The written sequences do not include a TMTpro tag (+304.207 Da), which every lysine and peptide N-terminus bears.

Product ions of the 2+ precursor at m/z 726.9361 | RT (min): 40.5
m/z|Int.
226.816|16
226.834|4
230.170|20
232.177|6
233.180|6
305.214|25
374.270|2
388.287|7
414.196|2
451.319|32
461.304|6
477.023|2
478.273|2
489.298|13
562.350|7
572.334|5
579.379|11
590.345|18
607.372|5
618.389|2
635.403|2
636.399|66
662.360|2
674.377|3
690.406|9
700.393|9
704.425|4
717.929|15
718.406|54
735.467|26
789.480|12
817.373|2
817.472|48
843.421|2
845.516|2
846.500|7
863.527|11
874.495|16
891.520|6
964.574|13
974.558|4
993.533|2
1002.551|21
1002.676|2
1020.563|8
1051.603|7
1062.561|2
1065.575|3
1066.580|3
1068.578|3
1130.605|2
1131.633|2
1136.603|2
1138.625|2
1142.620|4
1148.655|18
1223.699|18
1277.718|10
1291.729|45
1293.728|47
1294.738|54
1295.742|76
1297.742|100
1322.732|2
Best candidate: PSTQVGQK (prob. 0.99)
Modifications: only the fixed ones
Molecular formula: C51[13C]14H111N13[15N]4O19
Calculated mass: 1451.8593 Da
Mass error: -1.2 ppm
Intensity explained: 47%
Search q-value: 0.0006
Measured neutral mass: 1451.858 Da
Order not shown by the fragments: none
Assignments: 305.214: cleaved tag | 374.270: a1 | 451.319: y1 | 461.304: a2 | 489.298: b2 | 562.350: a3 | 572.334: b3-H2O | 579.379: y2 | 590.345: b3 | 618.389: y3-H2O | 636.399: y3 | 690.406: a4 | 700.393: b4-H2O | 717.929: p-H2O^2 | 718.406: b4 | 735.467: y4 | 789.480: a5 | 817.472: b5 | 846.500: y5-NH3 | 863.527: y5 | 874.495: b6 | 964.574: y6 | 974.558: a7 | 1002.551: b7 | 1051.603: y7

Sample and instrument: Enzyme used for proteolysis: trypsin. Mass spectrometer: Orbitrap Fusion Lumos.